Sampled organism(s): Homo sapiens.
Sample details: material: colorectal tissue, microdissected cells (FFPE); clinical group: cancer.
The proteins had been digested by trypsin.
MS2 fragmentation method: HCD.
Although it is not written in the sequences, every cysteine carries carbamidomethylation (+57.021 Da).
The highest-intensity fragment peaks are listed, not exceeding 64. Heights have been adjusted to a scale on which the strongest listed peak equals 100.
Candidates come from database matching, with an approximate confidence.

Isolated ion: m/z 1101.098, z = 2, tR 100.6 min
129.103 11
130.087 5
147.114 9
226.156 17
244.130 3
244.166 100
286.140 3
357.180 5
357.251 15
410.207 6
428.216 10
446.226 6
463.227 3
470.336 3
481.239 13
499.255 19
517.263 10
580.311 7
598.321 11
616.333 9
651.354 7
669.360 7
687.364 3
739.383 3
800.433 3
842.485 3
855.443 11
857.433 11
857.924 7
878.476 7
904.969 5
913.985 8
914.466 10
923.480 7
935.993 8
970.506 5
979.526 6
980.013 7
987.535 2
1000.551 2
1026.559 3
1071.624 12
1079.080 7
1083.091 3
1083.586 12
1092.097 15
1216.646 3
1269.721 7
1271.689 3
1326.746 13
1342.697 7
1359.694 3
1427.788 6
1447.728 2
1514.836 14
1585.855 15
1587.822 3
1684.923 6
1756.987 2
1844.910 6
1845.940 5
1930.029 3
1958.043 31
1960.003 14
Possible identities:
#1 TTTAAAVASTGPSSRSPSTLLPK (prob. 99%)
Molecular formula: C93H161N27O34
Monoisotopic mass: 2200.1699 Da
Species: Homo sapiens
Peak annotations: y2 at 244.166; b21 at 1958.043; b6-H2O at 499.255; y2-H2O at 226.156; y16 at 1585.855; y3 at 357.251; p-H2O²⁺ at 1092.097; y15 at 1514.836; y13 at 1326.746; y1-H2O at 129.103; b10-H2O at 857.433; b7-H2O at 598.321; b6 at 517.263; b5-H2O at 428.216; b11-H2O at 914.466; y1 at 147.114; b7 at 616.333; b19-NH3²⁺ at 857.924; y12 at 1269.721; y18²⁺ at 878.476; b8-H2O at 669.360; b21²⁺ at 979.526; y14 at 1427.788; y17 at 1684.923; b5 at 446.226; b21-H2O²⁺ at 970.506; b4-H2O at 357.180; y1-NH3 at 130.087; b8 at 687.364; a21 at 1930.029; int. TAA at 244.130; b3-H2O at 286.140; b15 at 1359.694; y4 at 470.336